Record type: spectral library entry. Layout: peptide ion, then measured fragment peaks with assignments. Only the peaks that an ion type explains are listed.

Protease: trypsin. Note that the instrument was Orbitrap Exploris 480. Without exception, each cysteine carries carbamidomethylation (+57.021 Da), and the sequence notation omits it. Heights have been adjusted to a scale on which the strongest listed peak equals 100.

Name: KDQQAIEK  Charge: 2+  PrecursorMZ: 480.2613
[129.102, 100] (y1-H2O)
[130.086, 35] (y1-NH3)
[147.113, 53] (y1)
[226.119, 6] (b2-H2O)
[227.103, 4] (b2-NH3)
[244.093, 6] (int. DQ)
[257.125, 4] (int. QQ)
[258.145, 39] (y2-H2O)
[276.156, 24] (y2)
[286.146, 4] (b5++)
[328.160, 5] (int. QQA)
[355.162, 4] (b3-NH3)
[372.151, 13] (int. DQQ)
[372.185, 4] (b3)
[389.239, 14] (y3)
[443.188, 33] (int. DQQA)
[460.280, 14] (y4)
[471.258, 4] (p-H2O++)
[483.221, 10] (b4-NH3)
[500.247, 13] (b4)
[543.290, 4] (a5)
[554.258, 32] (b5-NH3)
[571.280, 30] (b5)
[588.334, 10] (y5)
[656.374, 13] (a6)
[666.359, 4] (b6-H2O)
[667.340, 14] (b6-NH3)
[684.368, 29] (b6)
[698.381, 5] (y6-H2O)
[699.367, 10] (y6-NH3)
[716.392, 21] (y6)
[796.387, 7] (b7-NH3)
[813.411, 19] (b7)
[831.419, 97] (y7)
Match confidence: 99%

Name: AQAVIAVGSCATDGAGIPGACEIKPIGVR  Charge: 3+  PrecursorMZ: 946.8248
[175.119, 2] (y1)
[183.076, 2] (b2-NH3)
[200.103, 9] (b2)
[271.140, 15] (b3)
[284.197, 3] (int. AVI)
[299.171, 2] (int. QAV)
[331.209, 1] (y3)
[342.214, 3] (a4)
[353.182, 1] (b4-NH3)
[355.234, 3] (int. AVIA)
[370.208, 8] (b4)
[412.255, 1] (int. QAVI)
[455.299, 1] (a5)
[466.266, 2] (b5-NH3)
[483.292, 3] (b5)
[541.346, 11] (y5)
[554.329, 5] (b6)
[628.275, 2] (int. PGACEI)
[653.397, 2] (b7)
[669.440, 4] (y6)
[782.523, 2] (y7)
[911.566, 1] (y8)
[1071.600, 4] (y9)
[1142.644, 1] (y10)
[1199.655, 3] (y11)
[1279.688, 2] (y12-NH3)
[1296.708, 100] (y12)
[1409.790, 3] (y13)
[1466.815, 11] (y14)
[1537.856, 2] (y15)
[1594.872, 12] (y16)
[1709.899, 3] (y17)
[1810.945, 5] (y18)
[1881.990, 3] (y19)
[2042.014, 3] (y20)
[2129.044, 5] (y21)
[2168.055, 3] (y22-H2O)
[2186.067, 24] (y22)
[2285.133, 14] (y23)
[2338.169, 2] (y24-H2O)
[2356.171, 18] (y24)
[2451.242, 1] (y25-H2O)
[2469.256, 13] (y25)
[2568.327, 3] (y26)
[2639.366, 5] (y27)
Match confidence: 99%